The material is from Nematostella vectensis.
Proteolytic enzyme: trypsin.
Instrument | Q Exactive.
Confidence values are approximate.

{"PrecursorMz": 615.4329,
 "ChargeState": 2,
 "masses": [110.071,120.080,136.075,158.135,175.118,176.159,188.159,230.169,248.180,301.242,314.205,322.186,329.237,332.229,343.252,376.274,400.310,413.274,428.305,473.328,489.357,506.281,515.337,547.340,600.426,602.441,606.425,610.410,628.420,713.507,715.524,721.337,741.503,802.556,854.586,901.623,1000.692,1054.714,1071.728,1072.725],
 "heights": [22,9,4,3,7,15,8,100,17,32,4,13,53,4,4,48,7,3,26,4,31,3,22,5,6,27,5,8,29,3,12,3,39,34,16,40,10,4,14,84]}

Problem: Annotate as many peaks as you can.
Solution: 230.17 (cleaved tag), 301.24 (a1), 314.21 (internal SLL), 329.24 (b1), 376.27 (y1), 400.31 (a2), 413.27 (internal VSLL), 428.31 (b2), 489.36 (y2), 515.34 (b3), 600.43 (a4), 602.44 (y3), 606.43 (precursor-H2O^2+), 610.41 (b4-H2O), 628.42 (b4), 713.51 (a5), 715.52 (y4), 741.50 (b5), 802.56 (y5), 854.59 (b6), 901.62 (y6)

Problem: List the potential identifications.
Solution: (+229.16)-VVSLLIK(+229.16)
Estimated probability: 99%
Other candidates: none in contention

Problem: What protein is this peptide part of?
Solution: Hypoxanthine phosphoribosyltransferase (NEMVEDRAFT_v1g131270, A7STM7), residues 150 to 156.

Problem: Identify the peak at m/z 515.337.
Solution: m/z 515.337, ion b3, the first 3 residues (VVS), charge 1+.